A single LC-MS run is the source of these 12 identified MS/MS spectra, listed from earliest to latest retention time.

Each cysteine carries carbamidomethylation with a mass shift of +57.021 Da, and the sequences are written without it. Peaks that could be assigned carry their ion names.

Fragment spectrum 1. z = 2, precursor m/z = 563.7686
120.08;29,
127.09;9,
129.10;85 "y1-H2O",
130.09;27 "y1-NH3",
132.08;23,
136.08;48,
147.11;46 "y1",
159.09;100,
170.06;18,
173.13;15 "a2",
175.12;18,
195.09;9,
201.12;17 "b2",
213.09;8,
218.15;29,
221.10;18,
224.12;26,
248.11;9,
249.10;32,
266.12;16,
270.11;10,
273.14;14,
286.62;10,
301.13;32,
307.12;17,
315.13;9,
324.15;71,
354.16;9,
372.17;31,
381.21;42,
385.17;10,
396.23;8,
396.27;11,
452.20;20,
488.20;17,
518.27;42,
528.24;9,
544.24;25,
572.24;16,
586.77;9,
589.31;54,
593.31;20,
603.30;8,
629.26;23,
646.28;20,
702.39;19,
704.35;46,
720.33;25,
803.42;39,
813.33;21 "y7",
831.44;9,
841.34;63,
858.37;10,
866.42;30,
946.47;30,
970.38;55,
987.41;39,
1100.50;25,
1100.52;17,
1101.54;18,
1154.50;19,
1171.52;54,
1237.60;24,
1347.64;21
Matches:
- LSIDM[Oxidation]DTTSK - fairly high
Cleavages seen: 3 of 9
Another precursor seems to contribute: WHQHGPDELAHYAK/3 at m/z 563.60, with y2 218.15, b2 324.15, y3 381.21, b3 452.20, y4 518.27, y5 589.31, b5 646.28, y6 702.39, y7 831.44, y8 946.47, b8 987.41, b9 1100.50, b10 1171.52, y11 1237.60

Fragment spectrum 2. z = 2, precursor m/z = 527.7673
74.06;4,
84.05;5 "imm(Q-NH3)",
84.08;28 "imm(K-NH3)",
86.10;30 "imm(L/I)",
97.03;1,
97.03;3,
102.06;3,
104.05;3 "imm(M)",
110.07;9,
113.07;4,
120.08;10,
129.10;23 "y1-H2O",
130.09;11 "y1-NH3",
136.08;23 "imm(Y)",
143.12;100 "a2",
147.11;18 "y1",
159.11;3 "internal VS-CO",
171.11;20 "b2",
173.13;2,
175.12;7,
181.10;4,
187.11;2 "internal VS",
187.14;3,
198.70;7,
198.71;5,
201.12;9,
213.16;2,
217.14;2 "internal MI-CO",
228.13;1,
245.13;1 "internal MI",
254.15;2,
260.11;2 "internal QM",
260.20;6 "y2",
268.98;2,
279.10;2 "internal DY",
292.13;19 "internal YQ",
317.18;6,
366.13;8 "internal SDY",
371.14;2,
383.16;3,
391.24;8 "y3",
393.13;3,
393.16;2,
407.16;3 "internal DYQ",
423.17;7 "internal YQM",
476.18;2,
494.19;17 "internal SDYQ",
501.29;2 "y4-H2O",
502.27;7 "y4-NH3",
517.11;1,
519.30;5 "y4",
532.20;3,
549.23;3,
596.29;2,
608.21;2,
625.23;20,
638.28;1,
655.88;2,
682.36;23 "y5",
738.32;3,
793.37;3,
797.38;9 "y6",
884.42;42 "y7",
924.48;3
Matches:
- AVSDYQMIK - high
Cleavages seen: 7 of 8

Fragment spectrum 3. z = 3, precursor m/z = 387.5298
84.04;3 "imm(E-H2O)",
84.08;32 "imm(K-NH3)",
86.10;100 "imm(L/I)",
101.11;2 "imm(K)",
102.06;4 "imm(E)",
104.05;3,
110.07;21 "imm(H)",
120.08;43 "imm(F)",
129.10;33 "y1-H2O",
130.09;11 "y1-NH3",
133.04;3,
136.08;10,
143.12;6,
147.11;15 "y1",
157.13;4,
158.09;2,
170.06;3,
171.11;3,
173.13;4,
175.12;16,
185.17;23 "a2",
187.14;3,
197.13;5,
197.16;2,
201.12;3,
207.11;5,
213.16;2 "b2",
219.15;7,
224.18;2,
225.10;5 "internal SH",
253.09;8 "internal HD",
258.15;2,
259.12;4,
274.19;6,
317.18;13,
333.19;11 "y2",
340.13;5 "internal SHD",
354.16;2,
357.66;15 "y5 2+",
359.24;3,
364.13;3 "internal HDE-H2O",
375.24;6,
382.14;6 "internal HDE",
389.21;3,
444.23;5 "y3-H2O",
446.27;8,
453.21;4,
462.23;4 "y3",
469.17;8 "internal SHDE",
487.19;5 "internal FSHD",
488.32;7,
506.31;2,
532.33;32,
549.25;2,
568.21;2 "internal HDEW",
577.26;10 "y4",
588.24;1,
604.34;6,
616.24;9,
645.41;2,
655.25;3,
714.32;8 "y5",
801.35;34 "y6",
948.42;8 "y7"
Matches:
- LVFSHDEWK - high
Cleavages seen: 7 of 8

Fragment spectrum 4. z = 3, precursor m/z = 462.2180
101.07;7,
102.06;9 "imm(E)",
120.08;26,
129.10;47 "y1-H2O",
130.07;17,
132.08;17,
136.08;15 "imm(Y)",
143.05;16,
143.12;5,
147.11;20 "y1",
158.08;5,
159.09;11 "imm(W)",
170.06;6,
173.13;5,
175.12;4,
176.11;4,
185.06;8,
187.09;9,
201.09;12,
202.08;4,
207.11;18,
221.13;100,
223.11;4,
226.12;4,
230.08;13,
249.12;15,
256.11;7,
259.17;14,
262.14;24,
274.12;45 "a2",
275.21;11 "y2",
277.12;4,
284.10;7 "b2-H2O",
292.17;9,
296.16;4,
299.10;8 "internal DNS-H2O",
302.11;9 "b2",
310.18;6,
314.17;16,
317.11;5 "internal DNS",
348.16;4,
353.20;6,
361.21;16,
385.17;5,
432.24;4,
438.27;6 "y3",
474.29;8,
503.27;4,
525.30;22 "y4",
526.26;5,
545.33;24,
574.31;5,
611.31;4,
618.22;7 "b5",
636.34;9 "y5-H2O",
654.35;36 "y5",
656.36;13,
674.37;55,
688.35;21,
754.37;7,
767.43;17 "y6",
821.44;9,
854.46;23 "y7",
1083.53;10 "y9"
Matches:
- DWDNSLESYKK - high
Cleavages seen: 8 of 10
Another precursor seems to contribute: TFEALVDK/2 at m/z 461.75, with b2 249.12, y2 262.14, y3 361.21, y4 474.29, y5 545.33, y6 674.37, y7 821.44

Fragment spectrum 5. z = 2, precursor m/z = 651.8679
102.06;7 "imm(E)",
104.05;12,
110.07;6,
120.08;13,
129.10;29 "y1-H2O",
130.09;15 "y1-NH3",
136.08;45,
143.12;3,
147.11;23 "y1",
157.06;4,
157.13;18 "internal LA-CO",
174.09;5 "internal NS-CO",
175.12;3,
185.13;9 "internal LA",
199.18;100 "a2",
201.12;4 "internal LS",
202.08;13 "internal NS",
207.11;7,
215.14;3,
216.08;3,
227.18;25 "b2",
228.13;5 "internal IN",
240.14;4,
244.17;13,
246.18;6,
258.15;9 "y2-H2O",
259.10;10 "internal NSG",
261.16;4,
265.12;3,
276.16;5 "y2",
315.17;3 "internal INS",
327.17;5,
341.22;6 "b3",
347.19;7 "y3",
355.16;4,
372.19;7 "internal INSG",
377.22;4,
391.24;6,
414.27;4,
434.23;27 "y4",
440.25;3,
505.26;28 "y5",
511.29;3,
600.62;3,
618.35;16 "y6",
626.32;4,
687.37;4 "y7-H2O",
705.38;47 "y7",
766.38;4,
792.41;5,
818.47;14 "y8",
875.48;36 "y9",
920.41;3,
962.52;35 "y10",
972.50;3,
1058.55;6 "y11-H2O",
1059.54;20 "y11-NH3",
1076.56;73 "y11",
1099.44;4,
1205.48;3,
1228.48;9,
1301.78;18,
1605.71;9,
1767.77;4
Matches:
- LINSGLSLASAEK - high
Cleavages seen: 11 of 12

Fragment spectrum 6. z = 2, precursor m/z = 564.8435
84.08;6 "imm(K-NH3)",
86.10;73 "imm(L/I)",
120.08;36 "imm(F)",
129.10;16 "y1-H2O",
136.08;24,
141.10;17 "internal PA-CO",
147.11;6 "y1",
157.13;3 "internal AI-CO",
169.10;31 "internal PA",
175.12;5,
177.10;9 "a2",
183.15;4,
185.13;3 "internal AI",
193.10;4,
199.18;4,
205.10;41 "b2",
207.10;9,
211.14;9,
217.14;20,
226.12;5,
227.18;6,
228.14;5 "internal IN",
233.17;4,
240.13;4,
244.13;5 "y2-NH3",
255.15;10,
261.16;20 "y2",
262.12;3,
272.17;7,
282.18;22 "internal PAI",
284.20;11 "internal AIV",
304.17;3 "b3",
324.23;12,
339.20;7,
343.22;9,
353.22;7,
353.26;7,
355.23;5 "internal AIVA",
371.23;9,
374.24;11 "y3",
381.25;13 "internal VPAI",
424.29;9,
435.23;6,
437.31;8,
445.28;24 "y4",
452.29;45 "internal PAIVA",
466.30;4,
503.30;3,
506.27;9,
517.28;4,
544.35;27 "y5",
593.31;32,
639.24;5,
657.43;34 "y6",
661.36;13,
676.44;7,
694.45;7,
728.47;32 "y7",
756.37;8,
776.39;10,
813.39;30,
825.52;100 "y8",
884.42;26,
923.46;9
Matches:
- FGVPAIVAINK - high
Cleavages seen: 9 of 10
Another precursor seems to contribute: EKPLILLAGYSAYPR/3 at m/z 564.32, with y1 175.12, y2 272.17, y3 435.23, y4 506.27, y5 593.31, b6 694.45, y6 756.37, y7 813.39, y8 884.42

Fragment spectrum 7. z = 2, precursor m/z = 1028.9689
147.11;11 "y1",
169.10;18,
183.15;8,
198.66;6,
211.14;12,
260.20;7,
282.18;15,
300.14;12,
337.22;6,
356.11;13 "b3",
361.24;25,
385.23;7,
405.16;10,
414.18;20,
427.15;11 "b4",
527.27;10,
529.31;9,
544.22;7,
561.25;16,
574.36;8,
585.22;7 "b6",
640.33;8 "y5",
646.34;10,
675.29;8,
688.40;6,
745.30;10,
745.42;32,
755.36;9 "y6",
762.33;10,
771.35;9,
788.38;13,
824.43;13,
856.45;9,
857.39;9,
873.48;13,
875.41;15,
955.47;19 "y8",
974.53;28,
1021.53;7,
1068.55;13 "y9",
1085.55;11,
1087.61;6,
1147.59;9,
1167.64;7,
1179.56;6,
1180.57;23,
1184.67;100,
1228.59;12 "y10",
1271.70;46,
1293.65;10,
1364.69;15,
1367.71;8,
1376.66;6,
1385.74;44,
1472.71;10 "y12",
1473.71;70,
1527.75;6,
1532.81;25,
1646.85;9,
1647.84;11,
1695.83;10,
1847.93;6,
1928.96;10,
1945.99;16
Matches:
- [Gln->pyro-Glu]-QDEAGTPFCITVDYDSKK - fairly high
Cleavages seen: 9 of 17

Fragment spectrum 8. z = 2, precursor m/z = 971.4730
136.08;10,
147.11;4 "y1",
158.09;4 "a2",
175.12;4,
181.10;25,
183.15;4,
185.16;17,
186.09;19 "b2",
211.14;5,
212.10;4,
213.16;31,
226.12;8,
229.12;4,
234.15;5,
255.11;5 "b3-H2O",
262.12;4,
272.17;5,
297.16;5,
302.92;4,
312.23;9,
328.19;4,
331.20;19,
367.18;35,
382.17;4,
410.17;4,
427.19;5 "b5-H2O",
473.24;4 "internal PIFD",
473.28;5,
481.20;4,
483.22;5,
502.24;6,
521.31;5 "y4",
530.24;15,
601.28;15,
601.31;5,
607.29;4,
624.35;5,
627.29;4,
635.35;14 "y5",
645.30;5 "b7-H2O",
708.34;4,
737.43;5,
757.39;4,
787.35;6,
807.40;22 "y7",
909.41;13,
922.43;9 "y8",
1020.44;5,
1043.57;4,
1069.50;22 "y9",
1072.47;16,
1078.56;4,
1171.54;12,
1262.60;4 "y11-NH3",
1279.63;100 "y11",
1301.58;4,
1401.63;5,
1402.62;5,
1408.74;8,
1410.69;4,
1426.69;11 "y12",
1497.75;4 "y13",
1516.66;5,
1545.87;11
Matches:
- NASTAAFPIFDGDNFNIK - high
Cleavages seen: 10 of 17

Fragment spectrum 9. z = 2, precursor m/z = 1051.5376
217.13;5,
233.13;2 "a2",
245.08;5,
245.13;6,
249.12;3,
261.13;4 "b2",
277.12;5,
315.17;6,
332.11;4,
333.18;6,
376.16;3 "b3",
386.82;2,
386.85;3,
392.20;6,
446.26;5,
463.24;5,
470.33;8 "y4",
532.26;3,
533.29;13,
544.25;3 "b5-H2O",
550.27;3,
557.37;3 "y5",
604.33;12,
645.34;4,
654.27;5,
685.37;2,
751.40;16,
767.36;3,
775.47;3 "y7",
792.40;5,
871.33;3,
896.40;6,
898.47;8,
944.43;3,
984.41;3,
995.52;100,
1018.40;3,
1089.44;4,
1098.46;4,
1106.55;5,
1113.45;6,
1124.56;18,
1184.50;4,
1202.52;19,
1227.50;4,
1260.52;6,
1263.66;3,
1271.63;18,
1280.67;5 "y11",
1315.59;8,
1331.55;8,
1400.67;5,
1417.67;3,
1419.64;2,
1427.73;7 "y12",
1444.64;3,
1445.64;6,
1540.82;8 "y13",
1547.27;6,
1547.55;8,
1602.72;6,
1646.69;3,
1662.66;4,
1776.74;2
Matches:
- M[Oxidation]LDSVIFNNNYFASPLIK - fairly high
Cleavages seen: 8 of 17

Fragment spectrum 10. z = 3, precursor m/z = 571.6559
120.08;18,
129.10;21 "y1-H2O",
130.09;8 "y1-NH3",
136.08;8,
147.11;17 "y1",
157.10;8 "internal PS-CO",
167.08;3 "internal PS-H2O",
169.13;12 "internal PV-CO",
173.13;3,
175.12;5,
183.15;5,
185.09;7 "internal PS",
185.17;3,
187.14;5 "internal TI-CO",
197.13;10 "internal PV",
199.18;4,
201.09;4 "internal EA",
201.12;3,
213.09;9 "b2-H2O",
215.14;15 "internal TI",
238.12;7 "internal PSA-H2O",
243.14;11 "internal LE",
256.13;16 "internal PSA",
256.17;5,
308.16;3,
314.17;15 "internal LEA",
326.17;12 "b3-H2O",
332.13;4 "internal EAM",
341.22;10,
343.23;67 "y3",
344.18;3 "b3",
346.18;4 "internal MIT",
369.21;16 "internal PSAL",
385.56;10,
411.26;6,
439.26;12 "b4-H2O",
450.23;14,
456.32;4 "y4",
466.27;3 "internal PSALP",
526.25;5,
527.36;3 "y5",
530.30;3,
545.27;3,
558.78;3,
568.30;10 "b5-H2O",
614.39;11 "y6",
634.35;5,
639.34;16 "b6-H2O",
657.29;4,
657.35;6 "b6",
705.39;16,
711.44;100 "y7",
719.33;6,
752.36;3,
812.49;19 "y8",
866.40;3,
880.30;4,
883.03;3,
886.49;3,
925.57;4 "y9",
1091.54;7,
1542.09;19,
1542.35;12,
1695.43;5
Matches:
- ETILEAMITPSALPVK - high
Cleavages seen: 10 of 15

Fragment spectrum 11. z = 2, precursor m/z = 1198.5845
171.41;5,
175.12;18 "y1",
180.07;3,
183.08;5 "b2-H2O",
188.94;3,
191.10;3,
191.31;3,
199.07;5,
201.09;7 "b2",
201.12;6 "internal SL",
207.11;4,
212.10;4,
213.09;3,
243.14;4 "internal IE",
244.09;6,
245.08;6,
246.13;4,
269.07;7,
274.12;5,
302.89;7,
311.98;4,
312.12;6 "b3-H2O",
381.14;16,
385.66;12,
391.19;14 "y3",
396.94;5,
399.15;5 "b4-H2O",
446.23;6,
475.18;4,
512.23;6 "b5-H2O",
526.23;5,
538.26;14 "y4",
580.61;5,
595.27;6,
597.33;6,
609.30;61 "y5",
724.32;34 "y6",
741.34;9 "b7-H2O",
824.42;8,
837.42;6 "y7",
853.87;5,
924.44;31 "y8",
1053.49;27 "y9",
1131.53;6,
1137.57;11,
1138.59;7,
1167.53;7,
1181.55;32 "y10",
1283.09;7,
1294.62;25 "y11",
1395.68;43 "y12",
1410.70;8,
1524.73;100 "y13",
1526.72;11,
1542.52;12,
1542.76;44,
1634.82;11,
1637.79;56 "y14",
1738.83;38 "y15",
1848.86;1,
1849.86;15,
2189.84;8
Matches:
- EAESLQTIETLQESIDAFTDR - high
Cleavages seen: 15 of 20

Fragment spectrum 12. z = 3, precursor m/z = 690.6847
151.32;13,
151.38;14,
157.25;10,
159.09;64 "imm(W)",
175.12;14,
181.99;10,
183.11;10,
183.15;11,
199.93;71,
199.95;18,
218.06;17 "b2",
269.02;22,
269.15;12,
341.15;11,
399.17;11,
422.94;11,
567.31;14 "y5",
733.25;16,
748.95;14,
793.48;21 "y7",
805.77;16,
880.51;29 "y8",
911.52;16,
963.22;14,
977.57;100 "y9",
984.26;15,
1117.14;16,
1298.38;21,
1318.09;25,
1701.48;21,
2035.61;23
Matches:
- GCFLEASAWAPSLISSFVK - fairly high
Cleavages seen: 5 of 18

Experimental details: The sample: organism: Treponema phagedenis; material: cell pellet. Proteolysis: trypsin. Instrument for these spectra: Q Exactive.